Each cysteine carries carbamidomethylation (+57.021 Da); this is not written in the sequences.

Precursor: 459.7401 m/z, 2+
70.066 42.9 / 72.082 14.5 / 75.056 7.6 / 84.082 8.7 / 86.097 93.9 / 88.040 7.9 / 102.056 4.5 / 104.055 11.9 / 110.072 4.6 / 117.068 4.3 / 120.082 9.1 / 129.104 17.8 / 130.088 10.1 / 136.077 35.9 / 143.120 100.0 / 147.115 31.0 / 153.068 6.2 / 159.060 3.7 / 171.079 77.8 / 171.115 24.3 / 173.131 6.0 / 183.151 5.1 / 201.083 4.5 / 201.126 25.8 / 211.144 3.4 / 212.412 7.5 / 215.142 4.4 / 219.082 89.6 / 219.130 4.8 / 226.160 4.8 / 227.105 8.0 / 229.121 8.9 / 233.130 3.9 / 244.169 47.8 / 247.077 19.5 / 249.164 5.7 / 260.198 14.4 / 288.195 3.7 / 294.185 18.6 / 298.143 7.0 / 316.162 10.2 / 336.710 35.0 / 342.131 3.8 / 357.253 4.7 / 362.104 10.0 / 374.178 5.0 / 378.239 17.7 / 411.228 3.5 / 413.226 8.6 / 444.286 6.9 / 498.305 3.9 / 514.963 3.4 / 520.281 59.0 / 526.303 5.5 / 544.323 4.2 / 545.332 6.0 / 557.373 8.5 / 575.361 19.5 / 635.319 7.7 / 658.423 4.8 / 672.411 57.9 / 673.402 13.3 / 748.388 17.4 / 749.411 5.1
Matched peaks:
m/z 70.066: Imm-P
m/z 84.082: Imm-K-NH3
m/z 86.097: Imm-L/I
m/z 88.040: a1
m/z 104.055: Imm-M
m/z 129.104: y1-H2O
m/z 130.088: y1-NH3
m/z 147.115: y1
m/z 219.082: a2
m/z 244.169: y2
m/z 247.077: b2
m/z 357.253: y3
m/z 362.104: b3
m/z 444.286: y4
m/z 557.373: y5
m/z 672.411: y6
Candidate peptides:
#1 DMDISLPK (0.99)
PTMs: none
Calculated monoisotopic mass: 917.4528 Da
Backbone bonds with an ion: 6 of 7
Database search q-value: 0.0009
Protein match: Neuroblast differentiation-associated protein AHNAK (AHNAK, Q09666)
Residues: 4610-4617
Species: Homo sapiens
Specificity: one end was not made by the enzyme
Stretches of unproven order: D1-M2

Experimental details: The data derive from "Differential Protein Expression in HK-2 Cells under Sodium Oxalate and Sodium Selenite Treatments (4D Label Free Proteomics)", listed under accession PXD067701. The sample was prepared from Homo sapiens. Sample details: strain: HK-2; material: cells. Peptides were generated by digestion with trypsin. Run on Q Exactive, fragmented with HCD.